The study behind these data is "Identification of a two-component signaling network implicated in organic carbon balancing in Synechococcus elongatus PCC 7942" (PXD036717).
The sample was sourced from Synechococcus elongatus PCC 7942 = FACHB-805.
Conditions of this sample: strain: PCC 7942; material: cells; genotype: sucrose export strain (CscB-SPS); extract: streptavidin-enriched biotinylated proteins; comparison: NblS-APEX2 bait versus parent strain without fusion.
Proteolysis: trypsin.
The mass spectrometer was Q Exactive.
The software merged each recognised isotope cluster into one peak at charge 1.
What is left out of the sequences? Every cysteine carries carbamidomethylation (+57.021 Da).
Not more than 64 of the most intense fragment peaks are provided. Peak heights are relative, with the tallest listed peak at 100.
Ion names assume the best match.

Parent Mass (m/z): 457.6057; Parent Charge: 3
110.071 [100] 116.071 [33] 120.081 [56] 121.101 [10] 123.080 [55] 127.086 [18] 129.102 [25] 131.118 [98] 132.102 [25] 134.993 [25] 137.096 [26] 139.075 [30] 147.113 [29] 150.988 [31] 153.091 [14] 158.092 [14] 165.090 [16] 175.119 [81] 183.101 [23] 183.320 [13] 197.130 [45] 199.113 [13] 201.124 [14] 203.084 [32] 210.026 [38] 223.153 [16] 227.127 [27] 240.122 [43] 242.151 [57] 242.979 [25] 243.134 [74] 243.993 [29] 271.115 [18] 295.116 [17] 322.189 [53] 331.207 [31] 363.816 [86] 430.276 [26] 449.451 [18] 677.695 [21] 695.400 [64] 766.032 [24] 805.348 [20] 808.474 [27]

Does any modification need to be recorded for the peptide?
The answer is no.

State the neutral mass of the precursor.
M = (m/z − 1.00728) × 3 = 1369.795 Da.

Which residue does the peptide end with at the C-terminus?
Arginine (R)

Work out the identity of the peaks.
175.119 (y_1+) | 331.207 (y_3+) | 430.276 (y_4+) | 695.400 (y_7+) | 808.474 (y_8+) | 242.151 (b_2+) | 158.092 (y_1-NH3+) | 322.189 (internal LAH) | 110.071 (imm. H)

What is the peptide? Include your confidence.
LQLAHLGAHVVGR (99%)

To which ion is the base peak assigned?
Peak at m/z 110.071, assigned imm. H: the immonium ion of histidine.

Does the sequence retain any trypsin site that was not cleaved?
None.